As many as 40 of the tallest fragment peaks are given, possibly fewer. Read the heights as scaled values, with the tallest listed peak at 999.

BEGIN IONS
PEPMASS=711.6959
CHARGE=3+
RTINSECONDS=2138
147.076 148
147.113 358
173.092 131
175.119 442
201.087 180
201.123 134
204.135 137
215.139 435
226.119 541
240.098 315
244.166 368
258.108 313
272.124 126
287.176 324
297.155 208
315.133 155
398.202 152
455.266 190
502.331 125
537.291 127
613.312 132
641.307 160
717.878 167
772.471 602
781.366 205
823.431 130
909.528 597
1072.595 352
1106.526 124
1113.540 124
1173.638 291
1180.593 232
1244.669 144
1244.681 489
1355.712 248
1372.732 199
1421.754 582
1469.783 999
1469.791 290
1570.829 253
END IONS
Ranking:
1. AAEQYTPQATYHGNVTLLR	0.99
Molecular formula: C94H145N27O30
Monoisotopic mass: 2132.0651 Da
Matched intensity: 62%
Backbone bonds with an ion: 11 of 18
Measured neutral mass: 2132.066 Da
Order not shown by the fragments: A1-E3, Q4-Y5, G13-V15, T16-L18
Peak assignments:
| m/z | ion |
|---|---|
| 173.092 | AT internal |
| 175.119 | y1 |
| 201.087 | AE internal |
| 201.123 | VT internal |
| 215.139 | TL internal |
| 226.119 | PQ internal |
| 240.098 | EQ-H2O internal |
| 258.108 | EQ internal |
| 272.124 | b3 |
| 297.155 | PQA internal |
| 398.202 | TPQA internal |
| 455.266 | y8²⁺ |
| 502.331 | y4 |
| 772.471 | y7 |
| 909.528 | y8 |
| 1072.595 | y9 |
| 1173.638 | y10 |
| 1244.669 | y11 |
| 1355.712 | y12-NH3 |
| 1372.732 | y12 |
| 1469.783 | y13 |
| 1570.829 | y14 |

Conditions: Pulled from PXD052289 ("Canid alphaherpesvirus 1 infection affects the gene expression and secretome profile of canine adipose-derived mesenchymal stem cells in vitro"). The sample was sourced from Canis lupus familiaris. The sample: material: secretome (conditioned medium) of adipose-derived mesenchymal stem cells; medium: DMEM low glucose. Enzyme used for proteolysis: trypsin. Spectra from Q Exactive Plus.